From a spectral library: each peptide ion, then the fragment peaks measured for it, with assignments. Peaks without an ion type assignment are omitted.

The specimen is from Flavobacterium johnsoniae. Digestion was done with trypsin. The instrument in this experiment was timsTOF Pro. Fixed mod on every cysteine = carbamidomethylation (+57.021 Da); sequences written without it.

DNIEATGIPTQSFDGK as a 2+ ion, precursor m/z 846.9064
230.08 11% (b2); 343.16 13% (b3); 472.20 12% (b4); 543.25 6% (b5); 553.26 13% (y5)
644.30 16% (b6); 681.33 9% (y6); 683.30 12% (b7-H2O); 701.31 8% (b7); 796.38 17% (b8-H2O)
861.41 8% (y8-H2O); 879.42 100% (y8); 1150.56 36% (y11); 1350.66 5% (y13)
Probability correct: 0.99

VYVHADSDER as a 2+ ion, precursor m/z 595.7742
235.15 4% (a2); 304.16 25% (y2); 401.18 2% (y3-H2O); 464.71 7% (y8²⁺); 499.26 2% (b4)
506.22 7% (y4); 586.78 4% (precursor-H2O²⁺); 621.25 4% (y5); 685.33 5% (b6); 692.28 46% (y6)
829.35 39% (y7); 887.39 10% (b8); 928.41 6% (y8); 1091.48 33% (y9); 1190.54 100% (precursor)
Probability correct: 0.99